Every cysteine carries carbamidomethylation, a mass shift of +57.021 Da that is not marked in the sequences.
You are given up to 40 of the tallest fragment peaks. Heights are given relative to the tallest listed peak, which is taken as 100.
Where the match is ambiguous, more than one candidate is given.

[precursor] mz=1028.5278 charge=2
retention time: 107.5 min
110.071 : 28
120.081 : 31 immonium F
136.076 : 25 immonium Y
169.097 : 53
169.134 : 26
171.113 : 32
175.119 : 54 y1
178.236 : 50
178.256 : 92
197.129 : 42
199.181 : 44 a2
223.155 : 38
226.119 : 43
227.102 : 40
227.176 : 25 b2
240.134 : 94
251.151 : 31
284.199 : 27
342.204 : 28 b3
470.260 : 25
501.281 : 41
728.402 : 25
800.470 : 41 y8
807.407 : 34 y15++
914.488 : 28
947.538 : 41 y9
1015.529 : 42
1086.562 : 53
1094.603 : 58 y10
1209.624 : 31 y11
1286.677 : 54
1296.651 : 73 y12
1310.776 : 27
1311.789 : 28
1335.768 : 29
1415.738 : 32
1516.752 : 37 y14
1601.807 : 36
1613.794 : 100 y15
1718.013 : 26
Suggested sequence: LLDTPGYSDFFGEVVGALR
Confidence: 99%
Molecular formula: C95H142N22O29 | Calculated mass: 2055.0313 Da | Share of listed intensity explained: 37% | Cleavages seen: 10 of 18 | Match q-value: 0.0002 | Measured neutral mass: 2055.041 Da

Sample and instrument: The sample is from Moorella thermoacetica ATCC 39073. Experimental condition: strain: ATCC 39073. Proteins were digested with trypsin. Run on Orbitrap Fusion Lumos, fragmented with HCD.